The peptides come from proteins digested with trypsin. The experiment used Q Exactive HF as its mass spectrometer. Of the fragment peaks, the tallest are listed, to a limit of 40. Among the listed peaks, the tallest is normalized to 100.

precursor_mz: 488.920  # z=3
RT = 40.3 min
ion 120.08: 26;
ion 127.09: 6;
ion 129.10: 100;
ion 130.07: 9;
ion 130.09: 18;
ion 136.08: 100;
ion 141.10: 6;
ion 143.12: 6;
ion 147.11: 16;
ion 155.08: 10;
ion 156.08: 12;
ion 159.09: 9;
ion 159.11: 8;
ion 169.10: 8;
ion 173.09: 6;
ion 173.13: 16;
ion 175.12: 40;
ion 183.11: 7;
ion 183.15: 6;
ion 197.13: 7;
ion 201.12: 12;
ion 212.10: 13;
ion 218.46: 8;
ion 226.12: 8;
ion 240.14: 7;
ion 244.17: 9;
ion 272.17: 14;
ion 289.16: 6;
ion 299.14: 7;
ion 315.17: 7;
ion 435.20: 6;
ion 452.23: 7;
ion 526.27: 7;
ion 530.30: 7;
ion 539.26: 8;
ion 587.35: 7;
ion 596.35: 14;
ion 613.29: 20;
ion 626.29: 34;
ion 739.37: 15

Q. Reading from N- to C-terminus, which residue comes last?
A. R (arginine).

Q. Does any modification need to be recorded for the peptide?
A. No, there is none to report.

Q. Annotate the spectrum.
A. {"y1": 175.12, "y2": 289.16, "y3": 452.23, "y4": 539.26, "y5": 626.29, "y6": 739.37, "b3": 315.17, "b6": 613.29, "y3-17": 435.20, "b2-17": 169.10, "internal SI-28": 173.13, "internal SI-18": 183.11, "internal SI": 201.12, "internal PN": 212.10, "internal PNS": 299.14, "imm Y": 136.08}

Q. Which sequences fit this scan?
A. KGEPNSIISSYNR
Confidence: 99%